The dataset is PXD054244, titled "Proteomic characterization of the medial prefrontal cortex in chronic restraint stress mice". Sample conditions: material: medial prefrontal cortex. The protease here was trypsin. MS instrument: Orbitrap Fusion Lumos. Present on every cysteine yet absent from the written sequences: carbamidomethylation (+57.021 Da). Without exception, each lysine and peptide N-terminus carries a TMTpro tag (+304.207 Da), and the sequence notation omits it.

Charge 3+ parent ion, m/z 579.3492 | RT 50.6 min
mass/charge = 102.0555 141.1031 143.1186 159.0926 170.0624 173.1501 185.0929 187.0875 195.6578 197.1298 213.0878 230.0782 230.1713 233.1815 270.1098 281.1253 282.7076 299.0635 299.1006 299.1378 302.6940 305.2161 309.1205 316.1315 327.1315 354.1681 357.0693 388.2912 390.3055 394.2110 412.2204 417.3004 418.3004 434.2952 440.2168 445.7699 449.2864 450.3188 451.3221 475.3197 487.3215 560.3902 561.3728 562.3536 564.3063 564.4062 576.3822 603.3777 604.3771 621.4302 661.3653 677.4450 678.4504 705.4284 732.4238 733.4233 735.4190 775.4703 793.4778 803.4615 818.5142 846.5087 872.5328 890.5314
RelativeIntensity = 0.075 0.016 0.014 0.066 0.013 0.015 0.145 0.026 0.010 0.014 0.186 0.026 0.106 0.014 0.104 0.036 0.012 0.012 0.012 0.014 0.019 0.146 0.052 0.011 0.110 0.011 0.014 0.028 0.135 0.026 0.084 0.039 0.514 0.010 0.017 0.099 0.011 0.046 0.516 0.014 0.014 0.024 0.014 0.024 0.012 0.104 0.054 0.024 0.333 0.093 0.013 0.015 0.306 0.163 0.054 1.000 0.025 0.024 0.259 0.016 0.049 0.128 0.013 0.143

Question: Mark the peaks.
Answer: 451.3221 (y1 +K); 564.4062 (y2 +L); 282.7076 (y2^2); 621.4302 (y3 +G); 678.4504 (y4 +G); 793.4778 (y5 +D); 890.5314 (y6 +P); 445.7699 (y6^2); 418.3004 (b1 +I); 604.3771 (b2 +W); 733.4233 (b3 +E); 846.5087 (b4 +I); 434.2952 (y1-NH3); 775.4703 (y5-H2O); 390.3055 (a1); 576.3822 (a2); 705.4284 (a3); 818.5142 (a4); 185.0929 (int(PD-CO)); 213.0878 (int(PD)); 230.0782 (int(DGG)); 270.1098 (int(PDG)); 316.1315 (int(WE)); 327.1315 (int(PDGG)); 440.2168 (int(PDGGL)); 102.0555 (immonium E); 159.0926 (immonium W); 305.2161 (intact tag)

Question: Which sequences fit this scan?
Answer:
#1 IWEIPDGGLK, 0.99

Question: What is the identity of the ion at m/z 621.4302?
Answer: The peak at m/z 621.4302 belongs to y3, i.e. the last 3 residues (GLK), charge 1+.

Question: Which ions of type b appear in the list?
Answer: b1, b2, b3 and b4.